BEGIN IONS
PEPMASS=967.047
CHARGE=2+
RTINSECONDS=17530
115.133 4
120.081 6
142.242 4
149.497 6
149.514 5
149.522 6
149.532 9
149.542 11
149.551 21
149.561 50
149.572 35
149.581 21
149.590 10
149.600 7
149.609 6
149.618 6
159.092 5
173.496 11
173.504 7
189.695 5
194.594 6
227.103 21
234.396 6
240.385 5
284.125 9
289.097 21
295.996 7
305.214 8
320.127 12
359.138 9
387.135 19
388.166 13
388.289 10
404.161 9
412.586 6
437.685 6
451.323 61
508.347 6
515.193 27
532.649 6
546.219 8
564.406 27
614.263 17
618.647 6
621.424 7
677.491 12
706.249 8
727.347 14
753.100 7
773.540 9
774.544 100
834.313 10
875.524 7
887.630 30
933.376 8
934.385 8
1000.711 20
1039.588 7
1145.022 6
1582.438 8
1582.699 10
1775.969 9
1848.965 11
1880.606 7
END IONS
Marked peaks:
451.32  y1
564.41  y2
677.49  y3
774.54  y4
887.63  y5
1000.71  y6
320.13  b3
546.22  b5
706.25  b6
834.31  b7
933.38  b8
387.14  internal-PEC(cam)
388.17  internal-C(cam)QV
515.19  internal-PEC(cam)Q
614.26  internal-PEC(cam)QV
727.35  internal-PEC(cam)QVI
120.08  Imm-F
305.21  cleaved tag
934.39  b8 isotope
First choice: FGDPEC(cam)QVILPLLK(tmtpro)
Confidence: confident
Competing matches: none found
PTMs: carbamidomethylation on C6 and a TMTpro tag on K14
Chemical formula: C83[13C]7H146N18[15N]2O24S
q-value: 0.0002
Source protein: Trifunctional purine biosynthetic protein adenosine-3 (Gart, Q64737)
Measured neutral mass: 1932.079 Da
Order not shown by the fragments: F1-D3, P4-E5

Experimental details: The sample comes from Mus musculus. The protease used was trypsin. Which instrument and fragmentation? Orbitrap Fusion and HCD.